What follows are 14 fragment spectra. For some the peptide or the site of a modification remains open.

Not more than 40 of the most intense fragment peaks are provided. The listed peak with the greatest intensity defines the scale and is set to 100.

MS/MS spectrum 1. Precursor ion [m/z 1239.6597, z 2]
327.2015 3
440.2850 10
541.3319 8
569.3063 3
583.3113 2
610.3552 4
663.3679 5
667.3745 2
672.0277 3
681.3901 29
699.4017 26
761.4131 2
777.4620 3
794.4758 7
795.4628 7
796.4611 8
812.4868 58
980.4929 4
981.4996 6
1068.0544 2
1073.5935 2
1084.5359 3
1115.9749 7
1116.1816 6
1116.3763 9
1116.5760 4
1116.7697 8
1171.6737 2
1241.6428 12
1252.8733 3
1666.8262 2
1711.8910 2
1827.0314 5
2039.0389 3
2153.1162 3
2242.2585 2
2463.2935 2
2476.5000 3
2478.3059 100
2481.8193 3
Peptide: NVLITSALPYVNNVPHLGNIIGC[+57.0215] (confidence 0.90)
Modifications: carbamidomethylation on C23
Formula: C111H180N30O32S
Bond coverage: 7 of 22
Protein: Methionine--tRNA ligase, cytoplasmic (Mars1, Q68FL6)
Protein positions: 267-289
Precursor neutral mass: 2477.305 Da
Peptide ends: one end was not made by the enzyme
Annotated peaks:
327.2015 3 b3
440.2850 10 b4
541.3319 8 b5
569.3063 3 none
583.3113 2 none
610.3552 4 b6-H2O
663.3679 5 none
667.3745 2 none
672.0277 3 none
681.3901 29 b7-H2O
699.4017 26 b7
761.4131 2 none
777.4620 3 none
794.4758 7 b8-H2O
795.4628 7 b8-NH3
796.4611 8 none
812.4868 58 b8
980.4929 4 y9
981.4996 6 none
1068.0544 2 y20-NH3++
1073.5935 2 none
1084.5359 3 none
1115.9749 7 none
1116.1816 6 none
1116.3763 9 none
1116.5760 4 none
1116.7697 8 none
1171.6737 2 b11
1241.6428 12 none
1252.8733 3 none
1666.8262 2 y15
1711.8910 2 none
1827.0314 5 none
2039.0389 3 y19
2153.1162 3 none
2242.2585 2 none
2463.2935 2 none
2476.5000 3 none
2478.3059 100 precursor
2481.8193 3 none

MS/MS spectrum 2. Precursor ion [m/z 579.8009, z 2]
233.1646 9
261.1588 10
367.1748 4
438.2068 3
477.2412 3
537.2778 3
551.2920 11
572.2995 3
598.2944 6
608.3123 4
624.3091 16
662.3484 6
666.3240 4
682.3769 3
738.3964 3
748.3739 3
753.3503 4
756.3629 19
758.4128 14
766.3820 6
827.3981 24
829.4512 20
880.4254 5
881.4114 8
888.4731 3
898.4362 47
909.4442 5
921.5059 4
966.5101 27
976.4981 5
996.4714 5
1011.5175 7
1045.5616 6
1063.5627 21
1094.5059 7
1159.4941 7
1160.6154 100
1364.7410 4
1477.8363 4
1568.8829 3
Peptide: FLAAGTHLGGTN (confidence 0.90)
Modifications: none
Formula: C51H79N15O16
Bond coverage: 5 of 11
Protein: Small ribosomal subunit protein uS2 (Rpsa, P14206)
Protein positions: 18-29
Precursor neutral mass: 1157.587 Da
Peptide ends: one end was not made by the enzyme
Annotated peaks:
233.1646 9 a2
261.1588 10 b2
367.1748 4 internal AGTH
438.2068 3 none
477.2412 3 none
537.2778 3 none
551.2920 11 none
572.2995 3 none
598.2944 6 y6
608.3123 4 none
624.3091 16 none
662.3484 6 none
666.3240 4 none
682.3769 3 none
738.3964 3 none
748.3739 3 none
753.3503 4 none
756.3629 19 y8
758.4128 14 none
766.3820 6 none
827.3981 24 y9
829.4512 20 none
880.4254 5 y10-H2O
881.4114 8 y10-NH3
888.4731 3 none
898.4362 47 y10
909.4442 5 none
921.5059 4 none
966.5101 27 none
976.4981 5 none
996.4714 5 none
1011.5175 7 y11
1045.5616 6 none
1063.5627 21 none
1094.5059 7 none
1159.4941 7 none
1160.6154 100 none
1364.7410 4 none
1477.8363 4 none
1568.8829 3 none

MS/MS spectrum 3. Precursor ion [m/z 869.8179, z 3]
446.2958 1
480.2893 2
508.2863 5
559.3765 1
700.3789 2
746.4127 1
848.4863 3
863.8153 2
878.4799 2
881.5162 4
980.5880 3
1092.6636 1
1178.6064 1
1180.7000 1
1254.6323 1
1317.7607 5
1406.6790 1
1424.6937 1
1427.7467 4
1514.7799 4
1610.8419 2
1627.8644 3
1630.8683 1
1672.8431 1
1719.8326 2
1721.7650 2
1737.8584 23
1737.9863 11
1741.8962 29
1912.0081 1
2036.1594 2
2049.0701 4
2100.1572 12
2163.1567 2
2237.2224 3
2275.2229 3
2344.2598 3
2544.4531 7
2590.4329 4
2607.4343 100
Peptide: SGLLHPQM[+15.9949]SPLLHSLVGQHILSVK (confidence 0.85)
Modifications: oxidation on M8
Formula: C117H195N33O32S
Bond coverage: 11 of 23
Protein: Multifunctional protein CAD (Cad, B2RQC6)
Protein positions: 1907-1930
Precursor neutral mass: 2606.432 Da
Peptide ends: one end was not made by the enzyme
Annotated peaks:
446.2958 1 y4
480.2893 2 a5
508.2863 5 b5
559.3765 1 y5
700.3789 2 none
746.4127 1 none
848.4863 3 precursor-CH4SO+++
863.8153 2 precursor-H2O+++
878.4799 2 none
881.5162 4 y8
980.5880 3 y9
1092.6636 1 none
1178.6064 1 none
1180.7000 1 y11
1254.6323 1 none
1317.7607 5 y12
1406.6790 1 none
1424.6937 1 none
1427.7467 4 b13
1514.7799 4 b14
1610.8419 2 b15-NH3
1627.8644 3 b15
1630.8683 1 none
1672.8431 1 none
1719.8326 2 none
1721.7650 2 none
1737.8584 23 none
1737.9863 11 none
1741.8962 29 none
1912.0081 1 b18
2036.1594 2 y19-CH4SO
2049.0701 4 b19
2100.1572 12 y19
2163.1567 2 none
2237.2224 3 y20
2275.2229 3 b21
2344.2598 3 b22-H2O
2544.4531 7 none
2590.4329 4 none
2607.4343 100 precursor

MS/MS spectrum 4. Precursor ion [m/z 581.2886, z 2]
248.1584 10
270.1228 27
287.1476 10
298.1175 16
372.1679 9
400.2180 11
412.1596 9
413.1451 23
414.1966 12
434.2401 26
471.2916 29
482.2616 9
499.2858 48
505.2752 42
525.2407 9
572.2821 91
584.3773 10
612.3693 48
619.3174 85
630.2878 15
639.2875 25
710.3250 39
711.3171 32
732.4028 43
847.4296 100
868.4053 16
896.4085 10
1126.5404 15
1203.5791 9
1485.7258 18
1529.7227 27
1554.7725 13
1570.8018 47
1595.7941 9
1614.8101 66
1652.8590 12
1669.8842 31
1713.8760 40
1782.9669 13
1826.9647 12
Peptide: QWDLNAWTK (confidence 0.99)
Modifications: none
Formula: C54H76N14O15
Bond coverage: 6 of 8
Protein: Transcription intermediary factor 1-beta (Trim28, Q62318)
Protein positions: 393-401
Precursor neutral mass: 1160.563 Da
Peptide ends: one end was not made by the enzyme
Annotated peaks:
248.1584 10 y2
270.1228 27 none
287.1476 10 a2
298.1175 16 b2-NH3
372.1679 9 internal NAW
400.2180 11 none
412.1596 9 b3-H2O
413.1451 23 b3-NH3
414.1966 12 internal DLNA
434.2401 26 y3
471.2916 29 none
482.2616 9 none
499.2858 48 none
505.2752 42 y4
525.2407 9 b4-H2O
572.2821 91 precursor-H2O++
584.3773 10 none
612.3693 48 none
619.3174 85 y5
630.2878 15 none
639.2875 25 b5-H2O
710.3250 39 b6-H2O
711.3171 32 none
732.4028 43 y6
847.4296 100 y7
868.4053 16 none
896.4085 10 b7-H2O
1126.5404 15 none
1203.5791 9 none
1485.7258 18 none
1529.7227 27 none
1554.7725 13 none
1570.8018 47 none
1595.7941 9 none
1614.8101 66 none
1652.8590 12 none
1669.8842 31 none
1713.8760 40 none
1782.9669 13 none
1826.9647 12 none

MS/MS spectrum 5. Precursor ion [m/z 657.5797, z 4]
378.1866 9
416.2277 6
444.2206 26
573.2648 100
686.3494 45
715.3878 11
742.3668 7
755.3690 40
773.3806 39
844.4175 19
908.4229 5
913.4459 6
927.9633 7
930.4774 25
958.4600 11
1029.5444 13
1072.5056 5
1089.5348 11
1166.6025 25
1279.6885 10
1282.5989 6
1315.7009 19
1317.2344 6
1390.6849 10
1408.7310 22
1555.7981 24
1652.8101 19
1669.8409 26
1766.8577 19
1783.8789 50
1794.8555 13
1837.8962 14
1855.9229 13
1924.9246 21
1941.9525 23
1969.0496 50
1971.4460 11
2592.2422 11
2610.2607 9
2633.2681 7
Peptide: QGLYELS[-18.0106]ANNFELHVSQGNHFIK (confidence 0.50); else QGLYE[-18.0106]LSANNFELHVSQGNHFIK (confidence 0.35)
These differ only in where the modification sits.
Protein: Thioredoxin domain-containing protein 5 (Txndc5, Q91W90)
Protein positions: 175-197
Precursor neutral mass: 2626.290 Da
Annotated peaks (first sequence):
378.1866 9 none
416.2277 6 none
444.2206 26 b4-H2O
573.2648 100 b5-H2O
686.3494 45 b6-H2O
715.3878 11 y6
742.3668 7 none
755.3690 40 b7-H2O
773.3806 39 b7
844.4175 19 b8
908.4229 5 none
913.4459 6 y8-NH3
927.9633 7 y16++
930.4774 25 y8
958.4600 11 b9
1029.5444 13 y9
1072.5056 5 b10
1089.5348 11 none
1166.6025 25 y10
1279.6885 10 y11
1282.5989 6 none
1315.7009 19 none
1317.2344 6 none
1390.6849 10 none
1408.7310 22 y12
1555.7981 24 y13
1652.8101 19 y14-NH3
1669.8409 26 y14
1766.8577 19 b16-H2O
1783.8789 50 y15
1794.8555 13 none
1837.8962 14 y16-NH3
1855.9229 13 none
1924.9246 21 none
1941.9525 23 none
1969.0496 50 none
1971.4460 11 none
2592.2422 11 none
2610.2607 9 none
2633.2681 7 none

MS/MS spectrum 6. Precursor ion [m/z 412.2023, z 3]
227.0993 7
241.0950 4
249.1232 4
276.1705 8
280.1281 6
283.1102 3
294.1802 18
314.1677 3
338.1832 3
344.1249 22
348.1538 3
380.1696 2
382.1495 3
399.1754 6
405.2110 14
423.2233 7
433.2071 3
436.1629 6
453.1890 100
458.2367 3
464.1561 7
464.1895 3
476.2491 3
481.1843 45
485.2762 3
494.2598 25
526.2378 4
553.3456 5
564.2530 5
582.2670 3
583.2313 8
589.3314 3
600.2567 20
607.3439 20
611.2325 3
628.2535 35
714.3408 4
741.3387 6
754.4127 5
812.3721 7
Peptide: M[+15.9949]VN[-17.0265]HFIAEFK (confidence 0.70)
Precursor neutral mass: 1233.585 Da
Annotated peaks:
227.0993 7 none
241.0950 4 b4++
249.1232 4 none
276.1705 8 y2-H2O
280.1281 6 b3-CH4SO
283.1102 3 none
294.1802 18 y2
314.1677 3 internal IAE
338.1832 3 none
344.1249 22 b3
348.1538 3 internal AEF
380.1696 2 none
382.1495 3 internal N[-17.0265]HF
399.1754 6 none
405.2110 14 y3-H2O
423.2233 7 y3
433.2071 3 none
436.1629 6 none
453.1890 100 a4
458.2367 3 none
464.1561 7 b4-NH3
464.1895 3 none
476.2491 3 y4-H2O
481.1843 45 b4
485.2762 3 none
494.2598 25 y4
526.2378 4 none
553.3456 5 none
564.2530 5 b5-CH4SO
582.2670 3 none
583.2313 8 none
589.3314 3 y5-H2O
600.2567 20 a5
607.3439 20 y5
611.2325 3 b5-NH3
628.2535 35 b5
714.3408 4 none
741.3387 6 b6
754.4127 5 y6
812.3721 7 b7

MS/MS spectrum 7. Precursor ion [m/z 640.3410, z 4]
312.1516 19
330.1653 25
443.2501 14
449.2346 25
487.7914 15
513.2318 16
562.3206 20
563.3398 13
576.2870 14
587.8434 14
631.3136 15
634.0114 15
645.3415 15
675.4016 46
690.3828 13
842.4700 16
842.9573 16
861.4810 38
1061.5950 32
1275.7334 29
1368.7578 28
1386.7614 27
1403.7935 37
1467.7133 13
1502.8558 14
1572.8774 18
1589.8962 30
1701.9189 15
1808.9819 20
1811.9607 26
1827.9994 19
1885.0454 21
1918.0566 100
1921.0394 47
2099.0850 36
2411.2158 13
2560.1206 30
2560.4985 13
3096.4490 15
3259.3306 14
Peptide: LSELSNS[-18.0106]QQSVQTLSLWLIHHR (confidence 0.35); else LSELS[-18.0106]NSQQSVQTLSLWLIHHR (confidence 0.35); else LSELSNSQQS[-18.0106]VQTLSLWLIHHR (confidence 0.15)
These differ only in where the modification sits.
Precursor neutral mass: 2557.335 Da
Annotated peaks (first sequence):
312.1516 19 b3-H2O
330.1653 25 b3
443.2501 14 b4
449.2346 25 y3
487.7914 15 y7++
513.2318 16 none
562.3206 20 y4
563.3398 13 none
576.2870 14 none
587.8434 14 y9++
631.3136 15 none
634.0114 15 none
645.3415 15 none
675.4016 46 y5
690.3828 13 none
842.4700 16 none
842.9573 16 none
861.4810 38 y6
1061.5950 32 y8
1275.7334 29 y10
1368.7578 28 none
1386.7614 27 y11-NH3
1403.7935 37 y11
1467.7133 13 none
1502.8558 14 y12
1572.8774 18 y13-NH3
1589.8962 30 y13
1701.9189 15 none
1808.9819 20 none
1811.9607 26 none
1827.9994 19 y15-H2O
1885.0454 21 none
1918.0566 100 none
1921.0394 47 none
2099.0850 36 y18-NH3
2411.2158 13 none
2560.1206 30 none
2560.4985 13 none
3096.4490 15 none
3259.3306 14 none

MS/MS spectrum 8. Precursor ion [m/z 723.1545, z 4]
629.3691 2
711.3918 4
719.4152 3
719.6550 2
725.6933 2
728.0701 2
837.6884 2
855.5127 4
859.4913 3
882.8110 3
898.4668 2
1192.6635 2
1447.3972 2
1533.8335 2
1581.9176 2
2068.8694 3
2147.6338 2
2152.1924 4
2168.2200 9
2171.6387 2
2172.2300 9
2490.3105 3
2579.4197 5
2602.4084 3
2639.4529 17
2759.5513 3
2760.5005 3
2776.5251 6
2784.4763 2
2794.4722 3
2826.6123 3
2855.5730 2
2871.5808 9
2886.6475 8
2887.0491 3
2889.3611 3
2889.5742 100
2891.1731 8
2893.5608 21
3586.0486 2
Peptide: LHSFQHW[+31.9898]LVKLIIKQM[+15.9949]MLIHTPK (confidence 0.20); else LHSFQHW[+31.9898]LVKLIIKQMM[+15.9949]LIHTPK (confidence 0.15)
These differ only in where the modification sits.
Precursor neutral mass: 2888.589 Da
Annotated peaks (first sequence):
629.3691 2 none
711.3918 4 b11++
719.4152 3 none
719.6550 2 none
725.6933 2 none
728.0701 2 b17+++
837.6884 2 none
855.5127 4 y14++
859.4913 3 none
882.8110 3 b21+++
898.4668 2 none
1192.6635 2 none
1447.3972 2 none
1533.8335 2 none
1581.9176 2 y13
2068.8694 3 none
2147.6338 2 none
2152.1924 4 none
2168.2200 9 none
2171.6387 2 none
2172.2300 9 none
2490.3105 3 none
2579.4197 5 none
2602.4084 3 none
2639.4529 17 y21
2759.5513 3 none
2760.5005 3 none
2776.5251 6 y22
2784.4763 2 none
2794.4722 3 none
2826.6123 3 none
2855.5730 2 none
2871.5808 9 none
2886.6475 8 none
2887.0491 3 none
2889.3611 3 none
2889.5742 100 none
2891.1731 8 none
2893.5608 21 none
3586.0486 2 none

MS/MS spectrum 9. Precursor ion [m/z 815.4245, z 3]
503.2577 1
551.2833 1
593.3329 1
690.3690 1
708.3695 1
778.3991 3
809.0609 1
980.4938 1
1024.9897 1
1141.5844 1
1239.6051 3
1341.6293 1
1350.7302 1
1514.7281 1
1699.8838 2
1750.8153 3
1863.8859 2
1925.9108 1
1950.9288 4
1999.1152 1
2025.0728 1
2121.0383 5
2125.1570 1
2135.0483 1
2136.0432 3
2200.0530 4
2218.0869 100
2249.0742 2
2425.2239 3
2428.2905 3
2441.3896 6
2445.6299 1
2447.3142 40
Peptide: LLPGLSISAHQNYAEWLQEFK (confidence 0.85)
Modifications: none
Formula: C114H170N28O32
Bond coverage: 6 of 20
Protein: Ribosome-binding protein 1 (Rrbp1, Q99PL5)
Protein positions: 1270-1290
Precursor neutral mass: 2443.252 Da
Peptide ends: one end was not made by the enzyme
Annotated peaks:
503.2577 1 none
551.2833 1 y4
593.3329 1 none
690.3690 1 none
708.3695 1 none
778.3991 3 none
809.0609 1 none
980.4938 1 none
1024.9897 1 none
1141.5844 1 none
1239.6051 3 none
1341.6293 1 none
1350.7302 1 none
1514.7281 1 none
1699.8838 2 none
1750.8153 3 y14
1863.8859 2 y15
1925.9108 1 none
1950.9288 4 y16
1999.1152 1 none
2025.0728 1 none
2121.0383 5 y18
2125.1570 1 none
2135.0483 1 none
2136.0432 3 none
2200.0530 4 none
2218.0869 100 y19
2249.0742 2 none
2425.2239 3 none
2428.2905 3 none
2441.3896 6 none
2445.6299 1 none
2447.3142 40 none

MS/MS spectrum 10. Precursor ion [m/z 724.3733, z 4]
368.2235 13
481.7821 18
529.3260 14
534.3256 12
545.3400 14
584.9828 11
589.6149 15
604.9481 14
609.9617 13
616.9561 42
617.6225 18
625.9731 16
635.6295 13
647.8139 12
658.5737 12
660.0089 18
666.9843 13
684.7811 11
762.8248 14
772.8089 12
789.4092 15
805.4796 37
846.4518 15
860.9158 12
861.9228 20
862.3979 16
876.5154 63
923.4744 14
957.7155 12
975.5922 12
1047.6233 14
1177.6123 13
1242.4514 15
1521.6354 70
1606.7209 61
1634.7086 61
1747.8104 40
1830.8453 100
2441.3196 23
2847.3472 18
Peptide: RFDHM[+15.9949]QQHSGQH[+15.9949]LITAVADLLFGLK (confidence 0.10); else RFDH[+15.9949]M[+15.9949]QQHSGQHLITAVADLLFGLK (confidence 0.10); else RFDHM[+15.9949]QQH[+15.9949]SGQHLITAVADLLFGLK (confidence 0.10)
These differ only in where the modification sits.
Precursor neutral mass: 2893.464 Da
Annotated peaks (first sequence):
368.2235 13 none
481.7821 18 none
529.3260 14 none
534.3256 12 none
545.3400 14 none
584.9828 11 none
589.6149 15 none
604.9481 14 none
609.9617 13 none
616.9561 42 b15+++
617.6225 18 none
625.9731 16 none
635.6295 13 none
647.8139 12 none
658.5737 12 none
660.0089 18 none
666.9843 13 none
684.7811 11 none
762.8248 14 none
772.8089 12 none
789.4092 15 none
805.4796 37 y7
846.4518 15 none
860.9158 12 none
861.9228 20 none
862.3979 16 none
876.5154 63 y8
923.4744 14 none
957.7155 12 none
975.5922 12 y9
1047.6233 14 none
1177.6123 13 none
1242.4514 15 none
1521.6354 70 b12
1606.7209 61 a13
1634.7086 61 b13
1747.8104 40 b14
1830.8453 100 b15-H2O
2441.3196 23 none
2847.3472 18 none

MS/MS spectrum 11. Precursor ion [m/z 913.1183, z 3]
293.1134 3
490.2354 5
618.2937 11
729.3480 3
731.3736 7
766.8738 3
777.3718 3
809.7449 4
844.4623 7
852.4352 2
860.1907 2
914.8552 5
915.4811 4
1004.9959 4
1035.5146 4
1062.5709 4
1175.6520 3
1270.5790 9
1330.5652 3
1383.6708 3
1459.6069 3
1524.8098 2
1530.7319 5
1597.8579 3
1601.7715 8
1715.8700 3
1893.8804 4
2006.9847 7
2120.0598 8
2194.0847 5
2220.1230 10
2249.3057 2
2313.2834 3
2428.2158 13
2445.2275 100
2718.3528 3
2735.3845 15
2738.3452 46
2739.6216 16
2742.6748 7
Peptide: YEPQTIC[+57.0215]EHLQYLFALLQNSNR (confidence 0.90)
Modifications: carbamidomethylation on C7
Formula: C122H185N33O37S
Bond coverage: 8 of 21
Protein: Ubiquitin carboxyl-terminal hydrolase 48 (Usp48, Q3V0C5)
Protein positions: 139-160
Precursor neutral mass: 2736.333 Da
Peptide ends: one end was not made by the enzyme
Annotated peaks:
293.1134 3 b2
490.2354 5 y4
618.2937 11 y5
729.3480 3 none
731.3736 7 y6
766.8738 3 none
777.3718 3 none
809.7449 4 none
844.4623 7 y7
852.4352 2 none
860.1907 2 none
914.8552 5 none
915.4811 4 none
1004.9959 4 none
1035.5146 4 none
1062.5709 4 y9
1175.6520 3 y10
1270.5790 9 none
1330.5652 3 none
1383.6708 3 none
1459.6069 3 none
1524.8098 2 none
1530.7319 5 none
1597.8579 3 none
1601.7715 8 none
1715.8700 3 none
1893.8804 4 b15
2006.9847 7 b16
2120.0598 8 b17
2194.0847 5 none
2220.1230 10 y18
2249.3057 2 none
2313.2834 3 none
2428.2158 13 y20-NH3
2445.2275 100 y20
2718.3528 3 none
2735.3845 15 none
2738.3452 46 none
2739.6216 16 none
2742.6748 7 none

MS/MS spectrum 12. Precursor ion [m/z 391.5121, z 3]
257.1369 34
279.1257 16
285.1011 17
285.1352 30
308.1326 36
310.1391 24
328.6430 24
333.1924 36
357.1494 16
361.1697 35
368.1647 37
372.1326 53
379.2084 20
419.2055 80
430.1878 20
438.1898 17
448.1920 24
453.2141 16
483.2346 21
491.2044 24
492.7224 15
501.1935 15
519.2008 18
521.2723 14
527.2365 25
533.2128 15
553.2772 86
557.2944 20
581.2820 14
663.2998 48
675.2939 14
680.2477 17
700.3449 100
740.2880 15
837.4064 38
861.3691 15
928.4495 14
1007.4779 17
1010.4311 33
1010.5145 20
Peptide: TSM[+15.9949]HFYGWK (confidence 0.99)
Modifications: oxidation on M3
Formula: C55H73N13O14S
Bond coverage: 5 of 8
Protein: Ribonucleoside-diphosphate reductase large subunit (Rrm1, P07742)
Protein positions: 721-729
Precursor neutral mass: 1171.514 Da
Peptide ends: one end was not made by the enzyme
Annotated peaks:
257.1369 34 none
279.1257 16 none
285.1011 17 none
285.1352 30 none
308.1326 36 none
310.1391 24 none
328.6430 24 none
333.1924 36 y2
357.1494 16 none
361.1697 35 none
368.1647 37 none
372.1326 53 internal SM[+15.9949]H
379.2084 20 none
419.2055 80 y6++
430.1878 20 none
438.1898 17 none
448.1920 24 none
453.2141 16 none
483.2346 21 none
491.2044 24 none
492.7224 15 y7++
501.1935 15 none
519.2008 18 internal SM[+15.9949]HF
521.2723 14 none
527.2365 25 y8-H2O++
533.2128 15 none
553.2772 86 y4
557.2944 20 none
581.2820 14 none
663.2998 48 none
675.2939 14 none
680.2477 17 none
700.3449 100 y5
740.2880 15 none
837.4064 38 y6
861.3691 15 none
928.4495 14 none
1007.4779 17 y8-CH4SO
1010.4311 33 none
1010.5145 20 none

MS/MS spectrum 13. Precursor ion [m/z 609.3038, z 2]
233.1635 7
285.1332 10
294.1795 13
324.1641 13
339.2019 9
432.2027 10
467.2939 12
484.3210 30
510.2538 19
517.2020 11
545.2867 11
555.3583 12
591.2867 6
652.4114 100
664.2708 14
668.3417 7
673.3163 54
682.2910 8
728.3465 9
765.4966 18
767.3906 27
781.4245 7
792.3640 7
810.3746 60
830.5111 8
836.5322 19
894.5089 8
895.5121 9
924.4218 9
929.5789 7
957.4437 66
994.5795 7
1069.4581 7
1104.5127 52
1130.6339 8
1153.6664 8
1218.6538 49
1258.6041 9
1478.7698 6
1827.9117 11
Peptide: IFFHYSEFK (confidence 0.99)
Modifications: none
Formula: C62H80N12O14
Bond coverage: 6 of 8
Protein: Cold shock domain-containing protein E1 (Csde1, Q91W50)
Protein positions: 209-217
Precursor neutral mass: 1216.593 Da
Peptide ends: one end was not made by the enzyme
Annotated peaks:
233.1635 7 a2
285.1332 10 none
294.1795 13 y2
324.1641 13 none
339.2019 9 none
432.2027 10 internal FFH
467.2939 12 none
484.3210 30 none
510.2538 19 y4
517.2020 11 internal HYSE
545.2867 11 b4
555.3583 12 none
591.2867 6 none
652.4114 100 none
664.2708 14 none
668.3417 7 none
673.3163 54 y5
682.2910 8 none
728.3465 9 none
765.4966 18 none
767.3906 27 none
781.4245 7 none
792.3640 7 y6-H2O
810.3746 60 y6
830.5111 8 none
836.5322 19 none
894.5089 8 none
895.5121 9 none
924.4218 9 b7
929.5789 7 none
957.4437 66 y7
994.5795 7 none
1069.4581 7 none
1104.5127 52 y8
1130.6339 8 none
1153.6664 8 none
1218.6538 49 none
1258.6041 9 none
1478.7698 6 none
1827.9117 11 none

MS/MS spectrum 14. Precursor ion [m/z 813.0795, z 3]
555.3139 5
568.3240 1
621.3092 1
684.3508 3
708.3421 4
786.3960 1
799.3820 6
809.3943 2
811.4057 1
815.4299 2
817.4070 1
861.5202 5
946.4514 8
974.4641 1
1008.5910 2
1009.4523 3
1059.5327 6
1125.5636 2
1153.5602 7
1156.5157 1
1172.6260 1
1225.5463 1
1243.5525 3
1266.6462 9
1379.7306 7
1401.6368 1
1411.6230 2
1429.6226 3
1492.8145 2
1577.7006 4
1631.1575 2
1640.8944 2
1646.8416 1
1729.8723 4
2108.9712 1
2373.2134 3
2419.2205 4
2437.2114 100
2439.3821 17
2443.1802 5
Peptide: RPETHSPGM[+15.9949]FSWFPIFFPIK (confidence 0.50); else RPETHSP[+15.9949]GMFSWFPIFFPIK (confidence 0.40)
These differ only in where the modification sits.
Protein: Protein arginine N-methyltransferase 5 (Prmt5, Q8CIG8)
Protein positions: 568-587
Precursor neutral mass: 2436.217 Da
Annotated peaks (first sequence):
555.3139 5 none
568.3240 1 none
621.3092 1 b5
684.3508 3 none
708.3421 4 b6
786.3960 1 none
799.3820 6 none
809.3943 2 none
811.4057 1 none
815.4299 2 none
817.4070 1 none
861.5202 5 y7
946.4514 8 none
974.4641 1 none
1008.5910 2 y8
1009.4523 3 b9
1059.5327 6 none
1125.5636 2 none
1153.5602 7 none
1156.5157 1 b10
1172.6260 1 none
1225.5463 1 b11-H2O
1243.5525 3 b11
1266.6462 9 none
1379.7306 7 none
1401.6368 1 a12
1411.6230 2 b12-H2O
1429.6226 3 b12
1492.8145 2 none
1577.7006 4 none
1631.1575 2 none
1640.8944 2 none
1646.8416 1 none
1729.8723 4 y14
2108.9712 1 none
2373.2134 3 none
2419.2205 4 none
2437.2114 100 precursor
2439.3821 17 none
2443.1802 5 none

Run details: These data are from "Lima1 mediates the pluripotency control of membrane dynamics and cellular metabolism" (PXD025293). Organism of origin: Mus musculus. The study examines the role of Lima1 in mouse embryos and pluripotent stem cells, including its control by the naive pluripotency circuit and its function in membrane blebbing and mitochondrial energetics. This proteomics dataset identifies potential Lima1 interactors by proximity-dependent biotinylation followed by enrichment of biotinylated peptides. Proximity-biotinylated lysates (1 mg) digested with LysC/trypsin; biotinylated peptides enriched with anti-biotin antibody beads; C18 Stage tips; nanoElute C18 90 min gradient; timsTOF Pro positive mode PASEF. Digestion protease: trypsin. Instrument used: timsTOF Pro. Charge deconvolution was applied to those fragments whose charge was readable.